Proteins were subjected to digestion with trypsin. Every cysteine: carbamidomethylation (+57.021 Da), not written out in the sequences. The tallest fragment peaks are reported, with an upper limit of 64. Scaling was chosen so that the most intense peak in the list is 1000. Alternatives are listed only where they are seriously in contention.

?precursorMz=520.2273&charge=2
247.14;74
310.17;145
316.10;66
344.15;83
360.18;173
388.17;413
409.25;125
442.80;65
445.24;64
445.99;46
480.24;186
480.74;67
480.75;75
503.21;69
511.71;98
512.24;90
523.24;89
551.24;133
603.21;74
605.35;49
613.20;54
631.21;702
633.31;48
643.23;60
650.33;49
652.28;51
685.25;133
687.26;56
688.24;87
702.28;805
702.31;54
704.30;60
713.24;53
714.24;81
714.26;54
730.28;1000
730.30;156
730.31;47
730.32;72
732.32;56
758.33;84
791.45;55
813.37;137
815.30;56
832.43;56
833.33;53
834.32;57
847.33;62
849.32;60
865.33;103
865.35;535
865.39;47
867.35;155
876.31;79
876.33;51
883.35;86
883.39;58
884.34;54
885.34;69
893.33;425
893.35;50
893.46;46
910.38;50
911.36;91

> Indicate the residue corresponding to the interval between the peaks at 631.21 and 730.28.
Subtraction gives 99.07, which matches the residue mass of valine (V) (99.07).

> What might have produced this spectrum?
RCAY[Phospho]VYK
Posterior probability: 99%

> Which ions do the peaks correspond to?
310.17 y2; 316.10 b4 2+; 360.18 a3; 388.17 b3; 409.25 y3; 511.71 precursor-NH3 2+; 603.21 a4; 613.20 b4-H2O; 631.21 b4; 652.28 y4; 702.28 a5; 713.24 b5-NH3; 730.28 b5; 865.35 a6; 876.31 b6-NH3; 883.35 y6; 893.33 b6

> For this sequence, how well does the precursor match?
Theory gives m/z 520.2252; the error is then +4.1 ppm.